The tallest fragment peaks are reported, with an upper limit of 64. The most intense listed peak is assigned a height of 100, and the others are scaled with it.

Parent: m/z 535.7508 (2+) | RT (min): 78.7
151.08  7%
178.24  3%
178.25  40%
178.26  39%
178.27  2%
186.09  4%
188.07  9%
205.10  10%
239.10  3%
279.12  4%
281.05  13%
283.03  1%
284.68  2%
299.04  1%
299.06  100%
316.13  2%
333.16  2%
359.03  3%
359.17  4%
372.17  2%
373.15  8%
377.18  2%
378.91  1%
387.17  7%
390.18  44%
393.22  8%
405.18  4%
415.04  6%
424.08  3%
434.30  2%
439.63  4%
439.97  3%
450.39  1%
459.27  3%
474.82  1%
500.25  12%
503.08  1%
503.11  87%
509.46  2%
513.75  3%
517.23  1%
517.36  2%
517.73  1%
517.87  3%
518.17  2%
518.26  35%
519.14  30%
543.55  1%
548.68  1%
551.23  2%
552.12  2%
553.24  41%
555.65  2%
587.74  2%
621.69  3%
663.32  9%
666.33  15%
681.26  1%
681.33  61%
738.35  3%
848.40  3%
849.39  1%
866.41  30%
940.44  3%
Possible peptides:
#1 EAGFLYGQW [0.99]
Monoisotopic mass: 1069.4869 Da | Mass error: +0.1 ppm | Source protein: Gap junction alpha-4 protein (GJA4, P35212) | Location: 166-174 | Species: Homo sapiens | Precursor neutral mass: 1069.487 Da
Annotation:
int GQ: 186.09
y1: 205.10
y2-NH3: 316.13
y2: 333.16
y3-H2O: 372.17
y3-NH3: 373.15
a4: 377.18
b4-H2O: 387.17
y3: 390.18
b4: 405.18
b5-H2O: 500.25
b5: 518.26
y4: 553.24
b6-H2O: 663.32
y5: 666.33
b6: 681.33
b7: 738.35
b8-H2O: 848.40
b8-NH3: 849.39
b8: 866.41

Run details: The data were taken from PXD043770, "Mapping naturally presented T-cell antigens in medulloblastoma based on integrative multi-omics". The biological material was derived from Homo sapiens. Immunopeptidomics atlas of medulloblastoma: HLA class I and class II peptides were immunoprecipitated from tumors of patients and sequenced by LC-MS/MS to find tumor-associated antigens, compared against a benign immunopeptidome database and integrated with transcriptomic and epigenetic data. Each tumor gives HLA class I and, for some, class II eluates, often with repeated injections. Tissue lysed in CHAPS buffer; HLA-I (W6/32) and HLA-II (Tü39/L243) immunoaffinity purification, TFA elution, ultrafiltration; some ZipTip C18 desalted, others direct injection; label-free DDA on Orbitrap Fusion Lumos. No protease digestion was performed before the peptides were measured. Fragment spectra were generated by CID and measured on Orbitrap Fusion Lumos.